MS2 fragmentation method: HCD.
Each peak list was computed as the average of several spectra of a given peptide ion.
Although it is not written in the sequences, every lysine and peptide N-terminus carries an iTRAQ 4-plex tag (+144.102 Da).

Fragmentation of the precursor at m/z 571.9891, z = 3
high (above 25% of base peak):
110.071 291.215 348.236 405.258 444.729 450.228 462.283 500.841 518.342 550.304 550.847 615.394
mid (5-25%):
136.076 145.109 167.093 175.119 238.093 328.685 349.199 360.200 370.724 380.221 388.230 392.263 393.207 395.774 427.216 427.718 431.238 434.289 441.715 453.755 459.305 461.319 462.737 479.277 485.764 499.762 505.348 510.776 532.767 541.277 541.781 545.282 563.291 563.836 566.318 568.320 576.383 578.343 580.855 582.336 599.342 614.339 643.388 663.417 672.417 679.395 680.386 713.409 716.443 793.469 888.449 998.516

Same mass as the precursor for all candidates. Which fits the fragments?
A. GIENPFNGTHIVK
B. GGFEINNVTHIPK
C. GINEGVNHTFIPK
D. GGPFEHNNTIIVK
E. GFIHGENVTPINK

E fits best. Per candidate, the matched b and y ions number 1 for A, 1 for B, 2 for C, 1 for D and 13 for E.

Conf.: very high
Peak assignments: 291.215 is y1 | 405.258 is y2 | 518.342 is y3 | 615.394 is y4 | 716.443 is y5 | 349.199 is b2 | 462.283 is b3 | 599.342 is b4 | 328.685 is b5++ | 393.207 is b6++ | 450.228 is b7++ | 998.516 is b8 | 499.762 is b8++ | 388.230 is y2-NH3 | 441.715 is b7-NH3++ | 541.277 is b9-H2O++ | 434.289 is a3 | 566.318 is prec-NH3+++ | 110.071 is imm. H | 145.109 is whole tag